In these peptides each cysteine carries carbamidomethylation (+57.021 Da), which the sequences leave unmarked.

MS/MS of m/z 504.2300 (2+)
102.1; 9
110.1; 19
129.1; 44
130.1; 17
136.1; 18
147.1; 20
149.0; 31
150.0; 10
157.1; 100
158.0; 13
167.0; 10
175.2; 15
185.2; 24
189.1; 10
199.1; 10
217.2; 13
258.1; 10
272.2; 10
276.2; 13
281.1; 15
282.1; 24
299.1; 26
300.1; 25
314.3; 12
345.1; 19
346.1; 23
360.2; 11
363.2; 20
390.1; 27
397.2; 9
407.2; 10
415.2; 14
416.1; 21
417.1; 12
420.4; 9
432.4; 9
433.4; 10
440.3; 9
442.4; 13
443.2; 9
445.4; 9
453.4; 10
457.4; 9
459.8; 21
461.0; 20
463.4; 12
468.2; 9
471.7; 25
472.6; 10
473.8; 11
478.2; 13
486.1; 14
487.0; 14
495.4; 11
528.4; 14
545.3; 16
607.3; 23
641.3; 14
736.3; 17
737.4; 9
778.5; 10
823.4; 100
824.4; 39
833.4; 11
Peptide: ALSEEDSEK - 99%
Elemental formula: C40H66N10O20
Precursor mass error: -0.0 ppm
From protein: Zinc fingers and homeoboxes protein 2 (Zhx2, Q8C0C0)
Taxon: Mus musculus
What each peak is:
  147.1 y1
  276.2 y2
  363.2 y3
  478.2 y4
  607.3 y5
  736.3 y6
  823.4 y7
  185.2 b2
  272.2 b3
  129.1 y1-H2O
  157.1 a2
  495.4 prec-H2O^2+
  737.4 y6 isotope
  824.4 y7 isotope

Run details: The sample was sourced from Mus musculus. Digest: trypsin. The fragment scans are low resolution (about ±0.5 m/z).